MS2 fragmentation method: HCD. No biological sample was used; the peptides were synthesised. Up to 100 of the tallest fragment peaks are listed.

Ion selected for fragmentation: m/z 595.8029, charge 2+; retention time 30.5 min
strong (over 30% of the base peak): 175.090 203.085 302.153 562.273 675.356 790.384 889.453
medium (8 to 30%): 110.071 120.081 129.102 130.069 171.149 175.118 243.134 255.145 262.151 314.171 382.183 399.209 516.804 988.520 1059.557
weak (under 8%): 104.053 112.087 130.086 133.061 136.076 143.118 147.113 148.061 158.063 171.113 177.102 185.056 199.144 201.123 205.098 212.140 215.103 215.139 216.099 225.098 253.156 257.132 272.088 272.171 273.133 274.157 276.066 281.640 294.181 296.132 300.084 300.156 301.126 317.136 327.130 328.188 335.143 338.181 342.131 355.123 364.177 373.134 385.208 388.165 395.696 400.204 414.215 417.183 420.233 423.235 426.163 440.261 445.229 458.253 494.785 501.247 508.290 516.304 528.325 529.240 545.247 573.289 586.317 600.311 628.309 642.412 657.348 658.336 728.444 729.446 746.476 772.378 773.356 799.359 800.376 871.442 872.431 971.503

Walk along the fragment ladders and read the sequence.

A precursor at m/z 595.8029 with charge 2+ means a neutral mass of 1189.591 Da.

y ladder (C-terminus first), start = water + proton (19.018):
y1 175.118: +156.100 = R
y2 262.151: +87.033 = S
y3 399.209: +137.058 = H
y4 562.273: +163.064 = Y
y5 675.356: +113.083 = L/I
y6 790.384: +115.028 = D
y7 889.453: +99.069 = V
y8 988.520: +99.067 = V
y9 1059.557: +71.037 = A
Last y ion to whole peptide (MH+): 131.04 = M

b series, N-terminal end first, starting from the mass of a proton (1.007):
b2 203.085: +202.078 = a gap (could be A + M, or D + S, or T + T, in either order)
b3 302.153: +99.068 = V

The sequence assigned to this spectrum is MAVVDIYHSR, and its computed mass is 1189.591 Da. The mass differences alone cannot distinguish L from I.

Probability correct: 99%
Ions assigned:
203.085  b2
790.384  y6
675.356  y5
889.453  y7
175.090  a2
562.273  y4
302.153  b3
175.118  y1
988.520  y8
399.209  y3
171.149  int VV-28
1059.557  y9
110.071  imm. H
262.151  y2
382.183  y3-17
314.171  int VVD
773.356  y6-17
171.113  int AV
143.118  int AV-28
445.229  y7^2
136.076  imm. Y
545.247  y4-17
199.144  int VV
225.098  int HS
338.181  y5^2
395.696  y6^2
104.053  imm. M
112.087  imm. R-17
872.431  y7-17
658.336  y5-17
871.442  y7-18
385.208  int AVVD
529.240  int DIYH
414.215  int IYH
328.188  int VDI
772.378  y6-18
501.247  int IYHS
215.103  int VD
657.348  y5-18
274.157  a3